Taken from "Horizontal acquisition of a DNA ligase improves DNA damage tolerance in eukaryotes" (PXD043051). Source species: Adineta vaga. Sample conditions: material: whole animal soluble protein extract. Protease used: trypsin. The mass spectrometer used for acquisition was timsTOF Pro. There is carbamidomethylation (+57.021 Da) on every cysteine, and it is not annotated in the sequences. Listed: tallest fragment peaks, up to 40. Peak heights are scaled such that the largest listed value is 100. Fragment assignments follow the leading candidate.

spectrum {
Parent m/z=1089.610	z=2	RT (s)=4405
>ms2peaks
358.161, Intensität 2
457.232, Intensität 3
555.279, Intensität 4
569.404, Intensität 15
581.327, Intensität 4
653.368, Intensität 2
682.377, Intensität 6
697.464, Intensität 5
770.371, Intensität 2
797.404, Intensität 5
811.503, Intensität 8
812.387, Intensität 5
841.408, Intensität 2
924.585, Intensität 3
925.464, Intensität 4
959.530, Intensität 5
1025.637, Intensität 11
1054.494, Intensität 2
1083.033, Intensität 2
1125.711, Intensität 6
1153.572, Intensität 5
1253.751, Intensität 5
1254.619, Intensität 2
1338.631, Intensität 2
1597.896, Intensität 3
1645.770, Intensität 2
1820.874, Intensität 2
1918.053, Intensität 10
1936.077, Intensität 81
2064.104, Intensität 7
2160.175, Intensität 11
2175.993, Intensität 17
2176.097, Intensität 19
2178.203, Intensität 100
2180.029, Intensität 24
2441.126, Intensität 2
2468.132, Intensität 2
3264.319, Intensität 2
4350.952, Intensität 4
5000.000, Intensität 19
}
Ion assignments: 569.404 [y5]; 697.464 [y6]; 811.503 [y7]; 924.585 [y8]; 1025.637 [y9]; 1253.751 [y11]; 1597.896 [y14]; 1936.077 [y17]; 581.327 [b5]; 682.377 [b6]; 797.404 [b7]; 555.279 [internal-PQLTD]
First choice: IEPQLTDKEVTLNQPLVLK (prob. 0.90)
Chemical formula: C98H168N24O31; Measured neutral mass: 2177.205 Da; Order taken from the database: I1-E2, P3-L5, E9-V10, P15-K19